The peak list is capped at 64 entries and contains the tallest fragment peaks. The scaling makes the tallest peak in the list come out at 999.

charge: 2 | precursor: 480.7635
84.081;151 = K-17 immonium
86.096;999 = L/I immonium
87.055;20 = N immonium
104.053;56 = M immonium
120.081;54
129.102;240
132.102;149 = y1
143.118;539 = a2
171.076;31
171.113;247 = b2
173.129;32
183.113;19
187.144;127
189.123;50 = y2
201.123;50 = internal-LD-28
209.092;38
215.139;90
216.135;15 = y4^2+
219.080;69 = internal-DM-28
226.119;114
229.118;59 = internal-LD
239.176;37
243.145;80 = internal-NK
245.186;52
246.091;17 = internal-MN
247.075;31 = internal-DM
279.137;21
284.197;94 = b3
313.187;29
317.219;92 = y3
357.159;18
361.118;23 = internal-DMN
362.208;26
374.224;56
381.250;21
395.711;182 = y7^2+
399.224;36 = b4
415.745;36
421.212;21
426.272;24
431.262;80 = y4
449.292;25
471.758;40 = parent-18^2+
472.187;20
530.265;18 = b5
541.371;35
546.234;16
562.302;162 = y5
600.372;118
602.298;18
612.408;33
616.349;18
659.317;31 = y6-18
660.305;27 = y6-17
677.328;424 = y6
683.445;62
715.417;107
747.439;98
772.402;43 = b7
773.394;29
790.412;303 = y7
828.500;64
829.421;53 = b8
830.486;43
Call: GLLDMNKGL
Confidence: near certain
Theoretical neutral mass: 959.5110 Da; Bonds covered: 7 of 8; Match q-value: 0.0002; Protein: ERI1 exoribonuclease 3 (ERI3, O43414); Taxon: Homo sapiens; Measured neutral mass: 959.512 Da; Order not fixed by the main ion series: G1-L2

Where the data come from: Source species: Homo sapiens. The sample: run type: fraction series; strain: SK-N-MC expressing HLA-A*02:01; material: cells; health: Ewing sarcoma; treatment: interferon gamma; dose: 100 IU/mL; time: 24 h; extract: HLA class I peptides (bb7.2 immunoprecipitation); fraction: 3. The peptides were not produced by a protease digestion step. Fragmentation was carried out by HCD, with Orbitrap Fusion as the instrument.